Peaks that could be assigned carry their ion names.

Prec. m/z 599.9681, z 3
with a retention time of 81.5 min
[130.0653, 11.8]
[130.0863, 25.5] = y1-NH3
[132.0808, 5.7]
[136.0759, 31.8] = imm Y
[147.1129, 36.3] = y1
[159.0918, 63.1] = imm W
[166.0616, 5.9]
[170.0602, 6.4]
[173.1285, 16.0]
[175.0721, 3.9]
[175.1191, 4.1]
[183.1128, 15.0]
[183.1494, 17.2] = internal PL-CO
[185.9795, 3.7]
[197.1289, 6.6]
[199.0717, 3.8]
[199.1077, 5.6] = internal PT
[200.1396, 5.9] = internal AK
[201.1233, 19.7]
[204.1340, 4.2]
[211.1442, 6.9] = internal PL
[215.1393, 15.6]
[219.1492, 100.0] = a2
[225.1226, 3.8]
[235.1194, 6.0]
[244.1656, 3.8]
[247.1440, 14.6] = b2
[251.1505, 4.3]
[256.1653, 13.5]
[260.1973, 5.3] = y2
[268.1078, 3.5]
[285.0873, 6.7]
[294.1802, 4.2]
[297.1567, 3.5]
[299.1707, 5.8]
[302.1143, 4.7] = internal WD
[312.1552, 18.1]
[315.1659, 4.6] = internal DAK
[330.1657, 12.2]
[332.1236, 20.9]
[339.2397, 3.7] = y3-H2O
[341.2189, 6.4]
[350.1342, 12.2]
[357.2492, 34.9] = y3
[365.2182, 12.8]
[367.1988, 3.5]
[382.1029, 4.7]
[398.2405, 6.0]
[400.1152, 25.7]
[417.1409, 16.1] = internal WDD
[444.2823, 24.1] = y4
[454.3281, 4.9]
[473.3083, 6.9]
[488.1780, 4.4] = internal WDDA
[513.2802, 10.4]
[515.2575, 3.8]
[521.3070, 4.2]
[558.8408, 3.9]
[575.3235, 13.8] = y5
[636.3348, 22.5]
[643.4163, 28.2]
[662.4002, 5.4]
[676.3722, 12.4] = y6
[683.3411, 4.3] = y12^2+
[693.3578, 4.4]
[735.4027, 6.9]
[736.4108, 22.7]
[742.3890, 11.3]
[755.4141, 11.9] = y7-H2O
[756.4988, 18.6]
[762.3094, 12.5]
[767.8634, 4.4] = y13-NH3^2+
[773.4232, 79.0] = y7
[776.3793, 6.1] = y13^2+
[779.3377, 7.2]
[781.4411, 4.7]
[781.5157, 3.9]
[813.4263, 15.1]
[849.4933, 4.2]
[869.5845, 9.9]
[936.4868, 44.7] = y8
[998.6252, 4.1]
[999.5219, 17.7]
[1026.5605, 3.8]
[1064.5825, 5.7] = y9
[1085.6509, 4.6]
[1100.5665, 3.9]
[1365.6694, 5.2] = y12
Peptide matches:
  FVWDDAKYPTMSPLK [near certain]
PTMs: none
Calculated mass: 1796.8807 Da
Precursor mass error: +1.0 ppm
Matched intensity: 52%
Backbone bonds with an ion: 11 of 14
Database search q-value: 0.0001
Species: Cajanus cajan
Precursor neutral mass: 1796.882 Da

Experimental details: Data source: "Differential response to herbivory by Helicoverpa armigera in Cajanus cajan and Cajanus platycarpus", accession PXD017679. Taxonomy: Cajanus cajan. The sample: material: leaf. Protease used: trypsin. The data come from Q Exactive HF.